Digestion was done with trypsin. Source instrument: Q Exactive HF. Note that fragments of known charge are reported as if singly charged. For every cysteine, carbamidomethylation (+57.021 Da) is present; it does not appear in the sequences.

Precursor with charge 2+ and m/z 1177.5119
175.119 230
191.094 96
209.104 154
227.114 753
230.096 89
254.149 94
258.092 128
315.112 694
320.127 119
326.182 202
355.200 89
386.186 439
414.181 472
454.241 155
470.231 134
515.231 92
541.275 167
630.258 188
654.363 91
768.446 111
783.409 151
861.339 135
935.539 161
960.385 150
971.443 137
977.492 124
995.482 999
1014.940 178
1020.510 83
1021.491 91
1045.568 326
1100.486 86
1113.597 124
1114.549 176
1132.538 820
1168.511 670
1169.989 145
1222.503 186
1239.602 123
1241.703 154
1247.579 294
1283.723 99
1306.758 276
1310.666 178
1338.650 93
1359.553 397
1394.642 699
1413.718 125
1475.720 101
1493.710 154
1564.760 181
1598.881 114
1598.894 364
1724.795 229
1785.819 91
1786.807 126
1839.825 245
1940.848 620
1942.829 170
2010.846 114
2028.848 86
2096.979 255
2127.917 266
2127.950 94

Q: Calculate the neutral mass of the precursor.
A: 2353.009 Da, obtained as 2 × (m/z − 1.00728).

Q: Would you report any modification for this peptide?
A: No, nothing to report.

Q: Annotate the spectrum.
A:
995.482 y10
1132.538 y11
227.114 y2
1394.642 y13
315.112 b3
1168.511 prec-H2O++
1940.848 y18
414.181 b4
386.186 a4
1359.553 b12
1247.579 y12
2127.917 b20
2096.979 y20
1839.825 y17
1724.795 y16
326.182 y3
630.258 b6
1222.503 b11
1564.760 y15
1014.940 b19++
1114.549 y11-H2O
541.275 y6
454.241 y5
209.104 y2-H2O
1493.710 y14
783.409 y8
960.385 b9
861.339 b8
470.231 int PGVTD
258.092 b2
977.492 y10-H2O
2010.846 b19-H2O
1475.720 y14-H2O
254.149 int PGV
515.231 b5
654.363 y7
230.096 a2
355.200 int PGVT
2028.848 b19

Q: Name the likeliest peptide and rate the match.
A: CPGVTDCAVFDHPDELSGAVAH
Match confidence: 0.99

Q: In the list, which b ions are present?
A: b2, b3, b4, b5, b6, b8, b9, b11, b12, b19 and b20.

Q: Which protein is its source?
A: Long-chain-fatty-acid--CoA ligase (lcfB1, A0ABY3YSN3), residues 453 to 474.

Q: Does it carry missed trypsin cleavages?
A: There are none.